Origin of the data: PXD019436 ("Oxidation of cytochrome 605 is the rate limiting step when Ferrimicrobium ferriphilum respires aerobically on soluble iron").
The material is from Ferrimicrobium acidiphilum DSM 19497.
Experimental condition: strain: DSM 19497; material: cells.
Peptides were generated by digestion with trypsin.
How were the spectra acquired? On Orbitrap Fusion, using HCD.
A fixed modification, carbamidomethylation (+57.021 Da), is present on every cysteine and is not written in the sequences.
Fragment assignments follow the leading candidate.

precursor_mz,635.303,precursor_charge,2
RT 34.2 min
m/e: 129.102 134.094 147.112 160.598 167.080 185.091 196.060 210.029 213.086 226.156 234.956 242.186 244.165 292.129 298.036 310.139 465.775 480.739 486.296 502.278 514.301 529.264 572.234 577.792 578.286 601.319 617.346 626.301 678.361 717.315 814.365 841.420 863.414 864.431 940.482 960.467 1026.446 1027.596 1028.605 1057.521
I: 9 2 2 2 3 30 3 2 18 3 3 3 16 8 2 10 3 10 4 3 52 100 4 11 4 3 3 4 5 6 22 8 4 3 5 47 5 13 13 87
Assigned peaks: 129.102 is y1-H2O | 147.112 is y1 | 185.091 is a2 | 213.086 is b2 | 226.156 is y2-H2O | 244.165 is y2 | 292.129 is b3-H2O | 310.139 is b3 | 480.739 is y8^2+ | 486.296 is y4 | 529.264 is y9^2+ | 572.234 is internal-PPFDD | 577.792 is y10^2+ | 601.319 is y5 | 626.301 is p-H2O^2+ | 863.414 is y7 | 960.467 is y8 | 1026.446 is b9 | 1057.521 is y9
Plausible peptides:
- DPPPFDDLEPK, very strong, 99%
Mods: none
Formula: C58H84N12O20
Calculated mass: 1268.5925 Da
Intensity explained: 70%
Bonds covered: 8 of 10
Source protein: ATP synthase subunit beta (atpD1, A0A0D8FYN2)
Position in protein: 132-142
Species: Ferrimicrobium acidiphilum